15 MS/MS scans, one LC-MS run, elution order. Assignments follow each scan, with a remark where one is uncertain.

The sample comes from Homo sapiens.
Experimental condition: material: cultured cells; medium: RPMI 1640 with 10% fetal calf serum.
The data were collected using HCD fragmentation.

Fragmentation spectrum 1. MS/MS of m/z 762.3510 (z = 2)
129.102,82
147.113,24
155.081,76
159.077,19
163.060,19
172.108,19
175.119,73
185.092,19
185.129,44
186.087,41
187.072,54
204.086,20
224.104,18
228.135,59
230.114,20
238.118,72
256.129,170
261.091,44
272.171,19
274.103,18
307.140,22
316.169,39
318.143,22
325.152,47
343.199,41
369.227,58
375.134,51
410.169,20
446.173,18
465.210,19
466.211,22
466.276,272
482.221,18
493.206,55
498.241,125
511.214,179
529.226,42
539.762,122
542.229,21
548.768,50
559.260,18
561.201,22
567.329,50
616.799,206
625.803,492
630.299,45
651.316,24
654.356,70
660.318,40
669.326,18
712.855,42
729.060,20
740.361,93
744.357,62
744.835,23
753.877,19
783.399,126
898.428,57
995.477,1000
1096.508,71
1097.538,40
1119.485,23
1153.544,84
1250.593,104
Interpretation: EGSPGTPDESTPPPR (prob. 99%)
Calculated mass: 1522.6900 Da | Source protein: LRP chaperone MESD (MESD, Q14696) | Organism: Homo sapiens | Precursor neutral mass: 1522.687 Da | Residues the ladder does not order: E1-G2
Explained peaks: {"155.081": "int. PG", "159.077": "a(2)", "175.119": "y(1)", "185.092": "int. SP", "187.072": "b(2)", "238.118": "int. PGT-H2O", "256.129": "int. PGT", "272.171": "y(2)", "274.103": "b(3)", "369.227": "y(3)", "410.169": "b(5)-H2O", "466.276": "y(4)", "498.241": "y(9)++", "511.214": "b(6)-H2O", "529.226": "b(6)", "539.762": "y(10)-H2O++", "548.768": "y(10)++", "567.329": "y(5)", "616.799": "y(12)-H2O++", "625.803": "y(12)++", "654.356": "y(6)", "660.318": "y(13)-H2O++", "669.326": "y(13)++", "783.399": "y(7)", "898.428": "y(8)", "995.477": "y(9)", "1096.508": "y(10)", "1153.544": "y(11)", "1250.593": "y(12)"}

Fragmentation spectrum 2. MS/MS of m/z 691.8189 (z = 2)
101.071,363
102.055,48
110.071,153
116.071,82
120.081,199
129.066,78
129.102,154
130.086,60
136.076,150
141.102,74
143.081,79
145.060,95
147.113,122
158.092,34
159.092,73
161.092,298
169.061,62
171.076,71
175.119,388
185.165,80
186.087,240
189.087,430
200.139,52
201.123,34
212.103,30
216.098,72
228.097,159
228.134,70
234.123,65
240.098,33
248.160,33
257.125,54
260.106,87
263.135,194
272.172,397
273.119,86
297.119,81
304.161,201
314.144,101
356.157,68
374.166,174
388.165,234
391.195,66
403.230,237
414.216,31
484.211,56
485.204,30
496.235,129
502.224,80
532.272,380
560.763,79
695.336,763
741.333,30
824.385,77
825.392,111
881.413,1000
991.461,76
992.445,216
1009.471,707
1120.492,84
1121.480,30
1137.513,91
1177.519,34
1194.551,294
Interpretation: TSGQQWYEVER (prob. 99%)
Calculated mass: 1381.6262 Da | Source protein: Copine-3 (CPNE3, O75131) | Organism: Homo sapiens | Precursor neutral mass: 1381.623 Da | Residues the ladder does not order: T1-S2, G3-Q4
Explained peaks: {"101.071": "imm Q", "102.055": "imm E", "136.076": "imm Y", "145.060": "int. SG", "158.092": "y(1)-NH3", "159.092": "imm W", "161.092": "a(2)", "171.076": "b(2)-H2O", "175.119": "y(1)", "186.087": "int. GQ", "189.087": "b(2)", "228.097": "b(3)-H2O", "257.125": "int. QQ", "273.119": "int. SGQ", "304.161": "y(2)", "314.144": "int. GQQ", "356.157": "b(4)-H2O", "374.166": "b(4)", "403.230": "y(3)", "484.211": "b(5)-H2O", "496.235": "y(7)-H2O++", "502.224": "b(5)", "532.272": "y(4)", "695.336": "y(5)", "881.413": "y(6)", "991.461": "y(7)-H2O", "992.445": "y(7)-NH3", "1009.471": "y(7)", "1177.519": "y(9)-NH3", "1194.551": "y(9)"}

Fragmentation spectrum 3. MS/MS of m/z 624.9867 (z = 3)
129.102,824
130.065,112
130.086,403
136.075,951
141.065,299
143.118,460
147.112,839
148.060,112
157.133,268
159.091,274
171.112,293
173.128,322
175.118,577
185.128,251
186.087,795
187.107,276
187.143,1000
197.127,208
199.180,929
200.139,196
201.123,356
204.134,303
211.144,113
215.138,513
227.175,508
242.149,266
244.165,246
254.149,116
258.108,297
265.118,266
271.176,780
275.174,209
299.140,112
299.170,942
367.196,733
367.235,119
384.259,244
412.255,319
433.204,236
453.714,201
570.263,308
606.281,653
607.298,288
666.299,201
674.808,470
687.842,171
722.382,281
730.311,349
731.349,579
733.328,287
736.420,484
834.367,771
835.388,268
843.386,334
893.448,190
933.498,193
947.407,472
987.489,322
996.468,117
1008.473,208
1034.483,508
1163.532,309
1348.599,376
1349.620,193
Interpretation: GGAIIIGQESITYHNGDK (prob. 99%)
Calculated mass: 1871.9377 Da | Source protein: DNA damage-binding protein 1 (DDB1, Q16531) | Organism: Homo sapiens | Precursor neutral mass: 1871.938 Da | Residues the ladder does not order: G1-A3, G7-Q8, S10-I11, N15-D17
Explained peaks: {"129.102": "y(1)-H2O", "130.086": "y(1)-NH3", "136.075": "imm Y", "147.112": "y(1)", "186.087": "b(3)", "242.149": "int. GAI", "271.176": "a(4)", "299.170": "b(4)", "384.259": "a(5)", "412.255": "b(5)", "433.204": "y(4)", "570.263": "y(5)", "666.299": "y(12)-NH3++", "674.808": "y(12)++", "731.349": "y(13)++", "733.328": "y(6)", "834.367": "y(7)", "1034.483": "y(9)", "1163.532": "y(10)", "1348.599": "y(12)"}

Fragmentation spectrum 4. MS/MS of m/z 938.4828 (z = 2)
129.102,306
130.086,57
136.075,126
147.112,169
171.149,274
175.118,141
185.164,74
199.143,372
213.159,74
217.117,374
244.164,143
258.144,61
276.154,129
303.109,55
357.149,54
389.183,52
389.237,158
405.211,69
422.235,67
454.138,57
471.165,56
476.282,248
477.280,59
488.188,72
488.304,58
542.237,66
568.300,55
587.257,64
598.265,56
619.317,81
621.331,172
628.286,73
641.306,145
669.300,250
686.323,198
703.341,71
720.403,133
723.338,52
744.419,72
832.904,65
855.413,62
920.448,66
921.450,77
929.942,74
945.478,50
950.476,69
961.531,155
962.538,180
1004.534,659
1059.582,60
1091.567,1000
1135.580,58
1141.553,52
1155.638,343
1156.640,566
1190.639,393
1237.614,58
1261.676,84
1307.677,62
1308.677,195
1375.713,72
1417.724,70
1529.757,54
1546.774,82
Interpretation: VVMGNNAVSPYQQVIEK (prob. 99%)
Calculated mass: 1874.9560 Da | Source protein: Eukaryotic translation initiation factor 3 subunit E (EIF3E, P60228) | Organism: Homo sapiens | Precursor neutral mass: 1874.951 Da | Residues the ladder does not order: G4-N5, P10-Y11
Explained peaks: {"129.102": "y(1)-H2O", "130.086": "y(1)-NH3", "136.075": "imm Y", "147.112": "y(1)", "171.149": "a(2)", "185.164": "int. VI-CO", "199.143": "b(2)", "213.159": "int. VI", "258.144": "y(2)-H2O", "276.154": "y(2)", "303.109": "int. MGN", "357.149": "int. GNNA", "389.237": "y(3)", "488.304": "y(4)", "598.265": "b(6)-NH3", "669.300": "b(7)-NH3", "686.323": "b(7)", "744.419": "y(6)", "1004.534": "y(8)", "1091.567": "y(9)", "1190.639": "y(10)", "1261.676": "y(11)", "1375.713": "y(12)", "1529.757": "y(14)-NH3", "1546.774": "y(14)"}

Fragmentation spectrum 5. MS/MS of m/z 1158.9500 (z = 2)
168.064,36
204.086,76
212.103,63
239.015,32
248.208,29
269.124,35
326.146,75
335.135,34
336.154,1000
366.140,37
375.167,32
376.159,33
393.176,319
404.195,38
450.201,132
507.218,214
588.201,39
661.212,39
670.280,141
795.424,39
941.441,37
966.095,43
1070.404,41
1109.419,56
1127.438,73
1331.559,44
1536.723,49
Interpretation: GSYGGGDGGYNGFGGDGGNYGGGPGY as its M+1 isotope (prob. 85%)
Calculated mass: 2314.8788 Da | Source protein: Heterogeneous nuclear ribonucleoprotein A3 (HNRNPA3, P51991) | Organism: Homo sapiens | Precursor neutral mass: 2315.885 Da (M+1 peak) | Residues the ladder does not order: G1-F13, G15-N19, P24-Y26
Explained peaks: {"212.103": "int. GGP", "269.124": "int. GGGP", "335.135": "int. GYN", "336.154": "y(3)", "375.167": "y(4)-H2O", "376.159": "int. NGFG", "393.176": "y(4)", "450.201": "y(5)", "507.218": "y(6)", "670.280": "y(7)", "1070.404": "y(12)", "1109.419": "y(13)-H2O", "1127.438": "y(13)"}

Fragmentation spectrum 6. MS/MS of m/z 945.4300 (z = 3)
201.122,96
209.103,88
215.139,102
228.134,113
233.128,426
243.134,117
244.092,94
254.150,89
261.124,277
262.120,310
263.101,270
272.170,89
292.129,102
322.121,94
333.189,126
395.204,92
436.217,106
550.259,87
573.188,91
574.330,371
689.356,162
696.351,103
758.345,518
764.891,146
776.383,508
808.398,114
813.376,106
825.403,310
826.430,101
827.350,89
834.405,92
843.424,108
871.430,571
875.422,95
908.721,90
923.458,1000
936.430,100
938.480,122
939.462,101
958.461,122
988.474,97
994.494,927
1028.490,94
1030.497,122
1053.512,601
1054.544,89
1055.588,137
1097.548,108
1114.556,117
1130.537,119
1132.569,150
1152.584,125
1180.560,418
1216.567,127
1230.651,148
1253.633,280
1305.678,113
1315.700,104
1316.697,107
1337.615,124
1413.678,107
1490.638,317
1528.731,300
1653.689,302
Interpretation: HATGDYLLSSSDDQYWAFSDIQTGR as its M+1 isotope (prob. 90%)
Calculated mass: 2832.2627 Da | Source protein: Pre-mRNA-processing factor 19 (PRPF19, Q9UMS4) | Organism: Homo sapiens | Precursor neutral mass: 2833.268 Da (M+1 peak) | Residues the ladder does not order: H1-A2, T3-L7, S10-Q14, I21-Q22, T23-R25
Explained peaks: {"201.122": "int. LS", "209.103": "b(2)", "244.092": "int. DQ", "292.129": "int. QY", "333.189": "y(3)", "436.217": "b(8)++", "574.330": "y(5)", "689.356": "y(6)", "758.345": "b(7)", "776.383": "y(7)", "827.350": "b(15)++", "871.430": "b(8)", "923.458": "y(8)", "958.461": "b(9)", "994.494": "y(9)", "1490.638": "b(14)", "1653.689": "b(15)"}

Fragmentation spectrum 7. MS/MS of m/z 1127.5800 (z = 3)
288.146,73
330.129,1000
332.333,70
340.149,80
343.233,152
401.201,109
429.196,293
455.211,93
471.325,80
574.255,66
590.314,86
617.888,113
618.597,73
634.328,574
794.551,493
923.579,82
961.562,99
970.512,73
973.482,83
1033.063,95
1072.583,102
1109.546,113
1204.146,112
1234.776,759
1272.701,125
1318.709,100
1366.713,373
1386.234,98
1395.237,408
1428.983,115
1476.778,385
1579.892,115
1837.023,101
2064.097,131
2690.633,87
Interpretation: AEEVYGPEVETIVQEEDTQPLTEPIIKPVK (prob. 90%)
Calculated mass: 3379.7286 Da | Source protein: 116 kDa U5 small nuclear ribonucleoprotein component (EFTUD2, Q15029) | Organism: Homo sapiens | Precursor neutral mass: 3379.718 Da | Residues the ladder does not order: A1-E3, P7-V9, E10-I12, V13-Q14, E15-Q19, P20-T22, P24-I26, P28-K30
Explained peaks: {"330.129": "b(3)", "343.233": "y(3)", "401.201": "a(4)", "429.196": "b(4)", "455.211": "int. PEVE", "471.325": "y(4)", "574.255": "b(5)-H2O", "617.888": "y(11)++", "794.551": "y(7)", "923.579": "y(8)", "1204.146": "y(21)++", "1234.776": "y(11)", "1366.713": "y(24)++", "1386.234": "y(25)-H2O++", "1395.237": "y(25)++", "1476.778": "y(26)++", "1837.023": "y(16)", "2064.097": "y(18)"}

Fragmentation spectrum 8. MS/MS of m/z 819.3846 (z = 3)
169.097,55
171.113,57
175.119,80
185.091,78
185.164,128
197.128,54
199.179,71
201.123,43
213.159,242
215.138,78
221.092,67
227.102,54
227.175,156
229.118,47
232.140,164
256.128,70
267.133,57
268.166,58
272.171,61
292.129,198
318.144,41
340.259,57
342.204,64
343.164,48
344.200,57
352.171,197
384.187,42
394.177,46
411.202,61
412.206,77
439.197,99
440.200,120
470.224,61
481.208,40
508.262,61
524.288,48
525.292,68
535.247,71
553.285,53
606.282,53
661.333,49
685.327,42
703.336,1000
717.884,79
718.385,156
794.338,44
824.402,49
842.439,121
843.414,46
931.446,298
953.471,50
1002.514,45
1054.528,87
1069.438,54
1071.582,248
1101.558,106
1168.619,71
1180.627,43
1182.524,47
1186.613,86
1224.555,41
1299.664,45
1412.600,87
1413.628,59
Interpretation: IVMPGYYSPESMGLLDPATSDGR (prob. 99%)
Calculated mass: 2455.1399 Da | Source protein: Glycerol-3-phosphate dehydrogenase, mitochondrial (GPD2, P43304) | Organism: Homo sapiens | Precursor neutral mass: 2455.132 Da | Residues the ladder does not order: I1-V2, P4-Y6, S8-S11, G13-L14, L15-D16, T19-D21
Explained peaks: {"169.097": "int. PA", "171.113": "int. GL", "175.119": "y(1)", "185.091": "int. SP", "185.164": "a(2)", "199.179": "int. LL-CO", "201.123": "int. LD-CO", "213.159": "b(2)", "221.092": "int. GY", "227.102": "int. PE", "227.175": "int. LL", "229.118": "int. LD", "232.140": "y(2)", "318.144": "int. PGY", "342.204": "int. LLD", "343.164": "y(7)-H2O++", "344.200": "b(3)", "352.171": "y(7)++", "481.208": "int. PGYY", "535.247": "y(5)", "606.282": "y(6)", "661.333": "b(6)", "685.327": "y(7)-H2O", "703.336": "y(7)", "824.402": "b(7)", "931.446": "y(9)", "1101.558": "y(11)", "1224.555": "b(11)"}

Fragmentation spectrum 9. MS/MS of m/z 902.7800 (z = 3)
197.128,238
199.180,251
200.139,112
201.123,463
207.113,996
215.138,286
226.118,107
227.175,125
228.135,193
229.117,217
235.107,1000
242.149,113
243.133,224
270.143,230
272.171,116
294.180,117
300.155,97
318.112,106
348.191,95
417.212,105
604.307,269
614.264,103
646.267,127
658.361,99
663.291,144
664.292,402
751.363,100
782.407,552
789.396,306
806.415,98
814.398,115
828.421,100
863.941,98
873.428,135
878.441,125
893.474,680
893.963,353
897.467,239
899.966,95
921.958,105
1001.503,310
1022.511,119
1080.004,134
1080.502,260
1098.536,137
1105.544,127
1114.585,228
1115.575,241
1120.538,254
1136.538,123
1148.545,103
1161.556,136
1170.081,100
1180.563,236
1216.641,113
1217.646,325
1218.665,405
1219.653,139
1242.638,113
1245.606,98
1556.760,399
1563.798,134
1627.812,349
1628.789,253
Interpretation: AYLSIDAMDVAGEQQLDVEHNLFK (prob. 90%)
Calculated mass: 2705.3007 Da | Source protein: Endoplasmic reticulum-Golgi intermediate compartment protein 3 (ERGIC3, Q9Y282) | Organism: Homo sapiens | Precursor neutral mass: 2705.318 Da | Residues the ladder does not order: A1-Y2, D6-D9, G12-Q14, D17-E19, H20-L22, F23-K24
Explained peaks: {"207.113": "a(2)", "228.135": "int. VAG", "235.107": "b(2)", "294.180": "y(2)", "300.155": "int. IDA", "318.112": "int. DAM", "348.191": "b(3)", "417.212": "b(4)-H2O", "658.361": "y(5)", "814.398": "y(14)++", "863.941": "y(15)++", "1001.503": "y(8)", "1080.004": "y(19)++", "1080.502": "y(19)++ M+1", "1114.585": "y(9)", "1136.538": "y(20)++", "1242.638": "y(10)", "1556.760": "y(13)", "1627.812": "y(14)"}

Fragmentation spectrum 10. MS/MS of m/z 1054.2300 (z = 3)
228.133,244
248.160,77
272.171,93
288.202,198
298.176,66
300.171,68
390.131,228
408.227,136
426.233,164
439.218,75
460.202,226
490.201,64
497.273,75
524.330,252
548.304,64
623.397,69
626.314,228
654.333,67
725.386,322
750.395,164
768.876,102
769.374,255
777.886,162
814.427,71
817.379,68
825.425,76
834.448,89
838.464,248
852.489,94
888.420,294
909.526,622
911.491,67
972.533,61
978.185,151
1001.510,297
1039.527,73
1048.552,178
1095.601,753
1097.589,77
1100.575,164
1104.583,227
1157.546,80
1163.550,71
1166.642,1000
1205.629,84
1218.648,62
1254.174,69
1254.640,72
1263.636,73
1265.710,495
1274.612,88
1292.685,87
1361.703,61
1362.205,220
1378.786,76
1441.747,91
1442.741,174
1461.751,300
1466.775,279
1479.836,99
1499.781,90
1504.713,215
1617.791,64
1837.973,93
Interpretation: NIPLSQAEVIQEGSDVTLVAWGTQVHVIR as its M+1 isotope (prob. 70%); NIPLSQ(deam)AEVIQEGSDVTLVAWGTQVHVIR (prob. 15%); N(deam)IPLSQAEVIQEGSDVTLVAWGTQVHVIR (prob. 5%)
Source protein: 2-oxoisovalerate dehydrogenase subunit beta, mitochondrial (BCKDHB, P21953) | Organism: Homo sapiens | Precursor neutral mass: 3159.668 Da (M+1 peak)
Explained peaks (first sequence): {"228.133": "b(2)", "288.202": "y(2)", "298.176": "int. PLS", "426.233": "int. PLSQ", "497.273": "int. PLSQA", "524.330": "y(4)", "548.304": "y(9)++", "623.397": "y(5)", "626.314": "int. PLSQAE", "838.464": "y(15)-H2O++", "852.489": "y(7)", "909.526": "y(8)", "978.185": "y(27)+++", "1039.527": "y(19)-NH3++", "1048.552": "b(10)-NH3", "1095.601": "y(9)", "1104.583": "y(20)++", "1166.642": "y(10)", "1218.648": "y(22)++", "1254.174": "y(23)++", "1265.710": "y(11)", "1361.703": "y(25)++", "1362.205": "y(25)++ M+1", "1378.786": "y(12)", "1479.836": "y(13)", "1837.973": "y(17)"}

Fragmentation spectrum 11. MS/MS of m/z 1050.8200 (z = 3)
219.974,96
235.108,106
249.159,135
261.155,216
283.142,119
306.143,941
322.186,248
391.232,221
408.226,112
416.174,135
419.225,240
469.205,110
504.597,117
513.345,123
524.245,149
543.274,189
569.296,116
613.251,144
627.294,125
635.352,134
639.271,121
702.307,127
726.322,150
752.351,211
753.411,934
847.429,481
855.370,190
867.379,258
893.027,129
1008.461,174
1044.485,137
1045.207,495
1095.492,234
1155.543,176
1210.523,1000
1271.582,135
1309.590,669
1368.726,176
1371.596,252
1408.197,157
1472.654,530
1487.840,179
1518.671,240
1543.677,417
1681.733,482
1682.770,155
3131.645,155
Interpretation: IADKDPIPEEQELEAYVDDIDIDSDFR (prob. 90%)
Calculated mass: 3149.4564 Da | Source protein: Vezatin (VEZT, Q9HBM0) | Organism: Homo sapiens | Precursor neutral mass: 3149.438 Da | Residues the ladder does not order: I1-D5, P6-I7, P8-E14, D19-I20, S24-D25, F26-R27
Explained peaks: {"235.108": "int. AY", "322.186": "y(2)", "524.245": "y(4)", "543.274": "b(5)", "639.271": "y(5)", "752.351": "y(6)", "753.411": "b(7)", "867.379": "y(7)", "1095.492": "y(9)", "1210.523": "y(10)", "1309.590": "y(11)", "1472.654": "y(12)", "1543.677": "y(13)"}

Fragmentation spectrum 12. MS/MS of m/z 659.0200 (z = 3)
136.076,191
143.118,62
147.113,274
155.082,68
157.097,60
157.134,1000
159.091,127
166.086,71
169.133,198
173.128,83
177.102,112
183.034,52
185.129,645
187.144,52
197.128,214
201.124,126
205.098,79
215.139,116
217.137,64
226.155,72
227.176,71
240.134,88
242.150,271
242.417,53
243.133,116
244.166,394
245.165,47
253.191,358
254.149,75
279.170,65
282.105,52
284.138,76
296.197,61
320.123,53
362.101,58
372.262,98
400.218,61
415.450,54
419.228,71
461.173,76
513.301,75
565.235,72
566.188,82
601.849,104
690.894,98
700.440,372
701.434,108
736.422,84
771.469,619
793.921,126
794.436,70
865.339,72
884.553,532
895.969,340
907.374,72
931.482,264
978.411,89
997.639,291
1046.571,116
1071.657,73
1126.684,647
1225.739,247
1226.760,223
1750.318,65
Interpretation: IAGFDDMVEILASLQKPK (prob. 99%)
Calculated mass: 1974.0496 Da | Source protein: Serine/threonine-protein kinase ATR (ATR, Q13535) | Organism: Homo sapiens | Precursor neutral mass: 1974.038 Da | Residues the ladder does not order: D6-M7, S13-Q15
Explained peaks: {"147.113": "y(1)", "157.134": "a(2)", "173.128": "int. SL-CO", "177.102": "int. GF-CO", "185.129": "b(2)", "201.124": "int. SL", "205.098": "int. GF", "215.139": "int. EI-CO", "226.155": "y(2)-H2O", "227.176": "int. IL", "242.150": "b(3)", "243.133": "int. EI", "244.166": "y(2)", "320.123": "int. GFD", "362.101": "int. DDM", "372.262": "y(3)", "400.218": "int. ASLQ", "700.440": "y(6)", "736.422": "y(13)++", "771.469": "y(7)", "793.921": "y(14)++", "884.553": "y(8)", "895.969": "y(16)++", "931.482": "y(17)++", "978.411": "b(9)", "997.639": "y(9)", "1126.684": "y(10)", "1225.739": "y(11)"}

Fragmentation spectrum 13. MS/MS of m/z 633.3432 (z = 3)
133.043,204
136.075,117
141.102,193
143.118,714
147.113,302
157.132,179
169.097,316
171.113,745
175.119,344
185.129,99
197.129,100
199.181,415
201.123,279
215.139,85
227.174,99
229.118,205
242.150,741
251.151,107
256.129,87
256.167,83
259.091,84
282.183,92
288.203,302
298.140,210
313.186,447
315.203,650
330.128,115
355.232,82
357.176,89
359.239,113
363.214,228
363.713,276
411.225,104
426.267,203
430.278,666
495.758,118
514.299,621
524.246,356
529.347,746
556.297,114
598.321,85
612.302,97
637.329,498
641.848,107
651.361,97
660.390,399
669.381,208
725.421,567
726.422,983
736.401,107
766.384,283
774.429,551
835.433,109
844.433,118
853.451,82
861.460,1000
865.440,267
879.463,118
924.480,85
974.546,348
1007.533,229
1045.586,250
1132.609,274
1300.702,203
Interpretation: AVAALGDPASALSNMVAALR (prob. 99%)
Calculated mass: 1897.0091 Da | Source protein: Fatty acid synthase (FASN, P49327) | Organism: Homo sapiens | Precursor neutral mass: 1897.008 Da | Residues the ladder does not order: A1-V2, G6-D7, P8-A9
Explained peaks: {"141.102": "int. PA-CO", "143.118": "a(2)", "157.132": "int. AL-CO", "169.097": "int. PA", "171.113": "b(2)", "175.119": "y(1)", "185.129": "int. AL", "201.123": "int. LS", "242.150": "b(3)", "256.129": "int. PAS", "256.167": "int. AAL", "288.203": "y(2)", "313.186": "b(4)", "355.232": "int. VAAL", "357.176": "int. ALGD", "359.239": "y(3)", "426.267": "b(5)", "430.278": "y(4)", "529.347": "y(5)", "598.321": "b(7)", "641.848": "y(13)-H2O++", "660.390": "y(6)", "774.429": "y(7)", "835.433": "b(10)-H2O", "844.433": "y(8)-NH3", "853.451": "b(10)", "861.460": "y(8)", "924.480": "b(11)", "974.546": "y(9)", "1045.586": "y(10)", "1132.609": "y(11)", "1300.702": "y(13)"}
Another precursor seems to contribute: HLSDAIVEVEEALIQIHDPELR [z=4] - b(2) 251.151, y(4) 514.299, b(5) 524.246, b(6) 637.329, b(7) 736.401, y(6) 766.384, b(8) 865.440, y(7) 879.463, y(8) 1007.533

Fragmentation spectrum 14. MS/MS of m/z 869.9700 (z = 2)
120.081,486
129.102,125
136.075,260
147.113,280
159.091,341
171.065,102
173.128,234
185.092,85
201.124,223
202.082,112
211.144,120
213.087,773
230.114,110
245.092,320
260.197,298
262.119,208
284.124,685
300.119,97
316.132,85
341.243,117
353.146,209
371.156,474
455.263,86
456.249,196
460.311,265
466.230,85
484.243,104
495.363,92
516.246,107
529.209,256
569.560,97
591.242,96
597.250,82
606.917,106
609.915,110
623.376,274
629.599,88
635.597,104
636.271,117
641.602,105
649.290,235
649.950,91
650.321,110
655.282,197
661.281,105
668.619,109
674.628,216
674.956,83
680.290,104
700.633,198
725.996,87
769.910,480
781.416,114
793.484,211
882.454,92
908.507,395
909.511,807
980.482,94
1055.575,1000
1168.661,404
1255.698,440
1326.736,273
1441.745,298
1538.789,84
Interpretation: ISPDASLFDAVYSLIK (prob. 99%)
Calculated mass: 1737.9189 Da | Source protein: 5'-AMP-activated protein kinase subunit gamma-2 (PRKAG2, Q9UGJ0) | Organism: Homo sapiens | Precursor neutral mass: 1737.925 Da | Residues the ladder does not order: I1-S2, A10-V11, S13-L14
Explained peaks: {"120.081": "imm F", "129.102": "y(1)-H2O", "136.075": "imm Y", "147.113": "y(1)", "173.128": "a(2)", "185.092": "int. SP", "201.124": "b(2)", "213.087": "int. PD", "260.197": "y(2)", "284.124": "int. PDA", "300.119": "int. SPD", "371.156": "int. SPDA", "460.311": "y(4)", "466.230": "b(5)-H2O", "484.243": "b(5)", "623.376": "y(5)", "769.910": "y(14)++", "793.484": "y(7)", "908.507": "y(8)", "1055.575": "y(9)", "1168.661": "y(10)", "1255.698": "y(11)", "1326.736": "y(12)", "1441.745": "y(13)", "1538.789": "y(14)"}

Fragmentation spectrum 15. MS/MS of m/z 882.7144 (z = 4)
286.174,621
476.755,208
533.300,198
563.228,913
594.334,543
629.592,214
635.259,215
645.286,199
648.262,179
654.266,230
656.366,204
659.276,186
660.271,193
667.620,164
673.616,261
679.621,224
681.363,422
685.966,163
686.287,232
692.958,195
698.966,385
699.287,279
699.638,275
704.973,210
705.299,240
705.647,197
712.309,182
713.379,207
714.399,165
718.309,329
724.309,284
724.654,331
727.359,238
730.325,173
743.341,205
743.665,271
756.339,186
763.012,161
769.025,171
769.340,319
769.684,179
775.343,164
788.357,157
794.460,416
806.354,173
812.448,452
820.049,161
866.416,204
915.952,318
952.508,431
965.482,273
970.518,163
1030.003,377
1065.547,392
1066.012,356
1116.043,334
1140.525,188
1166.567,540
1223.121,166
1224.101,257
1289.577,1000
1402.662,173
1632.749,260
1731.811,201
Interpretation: TALLDAAGVASLLTTAEVVVTEIPKEEKDPGMGAM (prob. 99%)
Calculated mass: 3526.8150 Da | Source protein: 60 kDa heat shock protein, mitochondrial (HSPD1, P10809) | Organism: Homo sapiens | Precursor neutral mass: 3526.828 Da | Residues the ladder does not order: T1-L3, L4-A7, A10-S11, T15-A16, T21-E22, P24-E27, K28-D29, P30-M35
Explained peaks: {"286.174": "b(3)", "563.228": "y(6)", "645.286": "y(12)++", "656.366": "b(7)", "713.379": "b(8)", "727.359": "int. PKEEKD", "806.354": "y(8)", "812.448": "b(9)", "866.416": "y(16)++", "915.952": "y(17)++", "952.508": "b(11)-H2O", "965.482": "y(18)++", "970.518": "b(11)", "1030.003": "y(19)++", "1116.043": "y(21)++", "1166.567": "y(22)++", "1223.121": "y(23)++", "1289.577": "y(12)", "1402.662": "y(13)", "1632.749": "y(15)", "1731.811": "y(16)"}